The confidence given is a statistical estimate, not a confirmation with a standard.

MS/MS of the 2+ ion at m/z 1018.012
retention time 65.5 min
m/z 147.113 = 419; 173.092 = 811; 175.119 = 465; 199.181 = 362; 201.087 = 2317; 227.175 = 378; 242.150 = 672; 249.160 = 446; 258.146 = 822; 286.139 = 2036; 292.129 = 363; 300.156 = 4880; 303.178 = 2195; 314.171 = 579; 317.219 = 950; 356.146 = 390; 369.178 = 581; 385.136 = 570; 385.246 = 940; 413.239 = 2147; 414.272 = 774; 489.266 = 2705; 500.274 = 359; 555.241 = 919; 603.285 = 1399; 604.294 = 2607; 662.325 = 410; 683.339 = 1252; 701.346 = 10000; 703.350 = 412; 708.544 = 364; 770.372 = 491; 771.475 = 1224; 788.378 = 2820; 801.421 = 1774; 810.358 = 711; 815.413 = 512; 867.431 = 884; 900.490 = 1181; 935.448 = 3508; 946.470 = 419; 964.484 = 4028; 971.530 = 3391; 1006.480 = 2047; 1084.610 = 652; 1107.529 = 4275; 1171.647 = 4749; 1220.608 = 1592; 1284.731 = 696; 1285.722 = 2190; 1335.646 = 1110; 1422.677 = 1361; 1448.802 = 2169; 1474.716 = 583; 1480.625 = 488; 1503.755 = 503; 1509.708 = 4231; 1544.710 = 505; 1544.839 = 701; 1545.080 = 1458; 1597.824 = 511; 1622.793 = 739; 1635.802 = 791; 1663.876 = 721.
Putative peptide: AEVILSSDITAFSPN(deam)GDGIK (confidence 99%)
Mods: deamidation on N15; Calculated monoisotopic mass: 2034.0157 Da; Explained intensity: 58%; Backbone bonds with an ion: 16 of 19; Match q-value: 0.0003; Measured neutral mass: 2034.009 Da; Stretches of unproven order: A1-E2, G16-D17, G18-I19
What each peak is:
m/z 147.11: y1+
m/z 173.09: a2+
m/z 199.18: internal IL-CO
m/z 201.09: b2+
m/z 227.18: internal IL
m/z 286.14: internal DGI
m/z 300.16: b3+
m/z 317.22: y3+
m/z 385.14: internal PN(deam)GD
m/z 385.25: a4+
m/z 413.24: b4+
m/z 489.27: y5+
m/z 555.24: internal PN(deam)GDGI
m/z 604.29: y6+
m/z 683.34: y7-H2O+
m/z 701.35: y7+
m/z 770.37: y8-H2O+
m/z 788.38: y8+
m/z 815.41: b8+
m/z 935.45: y9+
m/z 1006.48: y10+
m/z 1107.53: y11+
m/z 1220.61: y12+
m/z 1335.65: y13+
m/z 1422.68: y14+
m/z 1509.71: y15+
m/z 1622.79: y16+

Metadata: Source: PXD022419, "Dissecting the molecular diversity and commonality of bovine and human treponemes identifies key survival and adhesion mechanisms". Cleavage enzyme: trypsin. Recorded on Q Exactive.